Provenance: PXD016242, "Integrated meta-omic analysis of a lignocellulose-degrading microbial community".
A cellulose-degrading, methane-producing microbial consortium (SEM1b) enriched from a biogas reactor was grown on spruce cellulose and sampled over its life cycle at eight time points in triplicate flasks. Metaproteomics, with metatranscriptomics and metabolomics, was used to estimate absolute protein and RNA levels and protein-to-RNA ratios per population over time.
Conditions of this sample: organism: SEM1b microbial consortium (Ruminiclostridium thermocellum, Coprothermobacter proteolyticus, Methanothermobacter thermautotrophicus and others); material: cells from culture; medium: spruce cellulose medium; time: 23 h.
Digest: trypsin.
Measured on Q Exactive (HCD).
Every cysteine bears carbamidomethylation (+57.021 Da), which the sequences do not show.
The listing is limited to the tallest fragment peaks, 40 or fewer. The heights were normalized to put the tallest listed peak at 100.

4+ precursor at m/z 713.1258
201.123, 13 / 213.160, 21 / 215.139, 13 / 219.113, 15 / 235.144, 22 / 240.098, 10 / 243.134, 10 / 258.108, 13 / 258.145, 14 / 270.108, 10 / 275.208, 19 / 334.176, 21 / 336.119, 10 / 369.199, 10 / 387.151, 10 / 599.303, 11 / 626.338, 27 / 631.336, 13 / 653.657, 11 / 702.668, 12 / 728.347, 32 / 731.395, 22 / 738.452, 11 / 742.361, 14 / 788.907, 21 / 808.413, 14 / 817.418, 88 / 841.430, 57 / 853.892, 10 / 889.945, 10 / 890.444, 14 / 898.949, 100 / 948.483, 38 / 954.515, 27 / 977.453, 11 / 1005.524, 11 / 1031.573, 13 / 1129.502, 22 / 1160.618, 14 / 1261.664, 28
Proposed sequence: VLEQEQ[Deamidated]LLVYGDSLTEEEKEQLKK - 90% or VLEQ[Deamidated]EQLLVYGDSLTEEEKEQLKK - 10%
The doubt is over which residue is modified.
Chemical formula: C125H205N29O46 | Monoisotopic mass: 2848.4594 Da | Matched intensity: 75% | Bond coverage: 13 of 23 | Protein: GTP-dependent nucleic acid-binding protein EngD (COPRO5265_1291, B5Y9Z6) | Position in protein: 153-176 | Neutral mass: 2848.474 Da | Order not shown by the fragments: V1-L2, E3-E5, S13-L14, E17-L22
Fragment matches under the best match:
ion	m/z
SL internal	201.123
b2+	213.160
LT internal	215.139
EQ-H2O internal	240.098
LE internal	243.134
EQ internal	258.108
EK internal	258.145
y2+	275.208
YGD internal	336.119
EQE internal	387.151
b5+	599.303
y10++	631.336
b6+	728.347
y12++	731.395
y13++	788.907
y14-H2O++	808.413
y14++	817.418
b7+	841.430
y15-H2O++	889.945
y15-NH3++	890.444
y15++	898.949
y16++	948.483
b8+	954.515
y8+	1031.573
y9+	1160.618
y10+	1261.664